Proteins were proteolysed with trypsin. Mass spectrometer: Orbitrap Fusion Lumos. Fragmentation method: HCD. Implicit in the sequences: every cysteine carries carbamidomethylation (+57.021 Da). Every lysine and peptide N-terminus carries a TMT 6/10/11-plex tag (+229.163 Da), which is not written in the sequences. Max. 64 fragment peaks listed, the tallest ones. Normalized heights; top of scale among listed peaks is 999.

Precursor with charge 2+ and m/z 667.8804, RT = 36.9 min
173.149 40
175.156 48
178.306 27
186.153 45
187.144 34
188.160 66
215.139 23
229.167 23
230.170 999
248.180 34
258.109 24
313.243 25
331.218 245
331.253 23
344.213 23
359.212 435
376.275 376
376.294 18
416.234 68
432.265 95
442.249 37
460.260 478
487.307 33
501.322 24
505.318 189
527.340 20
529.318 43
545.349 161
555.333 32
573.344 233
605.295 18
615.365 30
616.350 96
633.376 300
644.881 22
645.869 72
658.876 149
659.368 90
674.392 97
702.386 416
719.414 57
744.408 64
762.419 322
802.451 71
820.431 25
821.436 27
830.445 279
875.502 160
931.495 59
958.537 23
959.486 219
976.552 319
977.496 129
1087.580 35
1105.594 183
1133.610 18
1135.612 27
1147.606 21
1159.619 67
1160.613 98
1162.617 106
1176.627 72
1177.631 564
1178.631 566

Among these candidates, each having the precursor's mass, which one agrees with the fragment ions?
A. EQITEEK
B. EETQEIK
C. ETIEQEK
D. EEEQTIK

C: ETIEQEK. Matched ions (b and y): 6 for A, 4 for B, 12 for C and 4 for D.

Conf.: very high, 99%
Ion assignments: int(TI-28) = 187.144 | int(TI) = 215.139 | whole tag = 230.170 | int(EQ) = 258.109 | a1 = 331.218 | b1 = 359.212 | y1 = 376.275 | a2 = 432.265 | b2-18 = 442.249 | b2 = 460.260 | y2-18 = 487.307 | y2 = 505.318 | a3 = 545.349 | b3-18 = 555.333 | b3 = 573.344 | y3-18 = 615.365 | y3-17 = 616.350 | y3 = 633.376 | parent-18^2 = 658.876 | parent-17^2 = 659.368 | a4 = 674.392 | b4 = 702.386 | y4-18 = 744.408 | y4 = 762.419 | a5 = 802.451 | b5 = 830.445 | y5 = 875.502 | a6 = 931.495 | y6-18 = 958.537 | b6 = 959.486 | y6 = 976.552